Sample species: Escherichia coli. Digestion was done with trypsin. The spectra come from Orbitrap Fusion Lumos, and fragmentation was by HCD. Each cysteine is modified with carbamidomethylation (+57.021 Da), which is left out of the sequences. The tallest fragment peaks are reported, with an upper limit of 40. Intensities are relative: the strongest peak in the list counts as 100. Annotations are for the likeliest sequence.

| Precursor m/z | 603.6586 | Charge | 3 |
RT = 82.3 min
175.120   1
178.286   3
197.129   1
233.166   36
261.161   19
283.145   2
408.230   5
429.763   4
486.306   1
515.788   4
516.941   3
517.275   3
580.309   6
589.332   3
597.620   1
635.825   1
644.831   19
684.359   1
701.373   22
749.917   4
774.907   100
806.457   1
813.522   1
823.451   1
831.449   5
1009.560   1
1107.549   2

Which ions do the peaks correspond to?
175.12 y1, 429.76 y7++, 515.79 y9++, 580.31 y10++, 644.83 y11++, 701.37 y12++, 774.91 y13++, 516.94 y13+++, 831.45 y14++, 261.16 b2, 408.23 b3, 635.83 y11-H2O++, 233.17 a2, 517.28 y13+++ M+1

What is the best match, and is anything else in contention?
FIFLEEGDIAEITRR
Reliability: very strong
Competing matches: none in contention